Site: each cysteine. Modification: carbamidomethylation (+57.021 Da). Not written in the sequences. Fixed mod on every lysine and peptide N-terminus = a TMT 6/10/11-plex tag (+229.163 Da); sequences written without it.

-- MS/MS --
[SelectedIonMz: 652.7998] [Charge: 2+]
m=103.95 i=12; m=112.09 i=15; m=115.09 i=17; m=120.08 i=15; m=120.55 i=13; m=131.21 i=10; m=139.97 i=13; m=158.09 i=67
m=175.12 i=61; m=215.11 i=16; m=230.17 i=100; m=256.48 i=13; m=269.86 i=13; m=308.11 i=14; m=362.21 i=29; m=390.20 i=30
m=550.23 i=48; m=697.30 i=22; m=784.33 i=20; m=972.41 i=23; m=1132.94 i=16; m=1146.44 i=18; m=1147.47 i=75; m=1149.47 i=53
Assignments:
tag ion: 230.17
y1-17: 158.09
y1: 175.12
b2: 550.23
b1: 390.20
a1: 362.21
b6: 972.41
b3: 697.30
b4: 784.33
y2-17: 215.11
imm F: 120.08
imm R-17: 112.09
int. CF: 308.11
Call: CCFSTSTGR
P(correct): 0.99
Modified residues: only the fixed ones | Bonds covered: 6 of 8 | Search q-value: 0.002 | Protein's organism: Homo sapiens | Neutral mass: 1303.585 Da | Order not shown by the fragments: T5-S6, T7-G8

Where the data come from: Material from Homo sapiens was analysed. Sample conditions: material: lysate mix of HEK293, K-562, HepG2 cells and placenta; method: kinobeads pull-down, TMT labelled. The enzyme used for digestion was trypsin.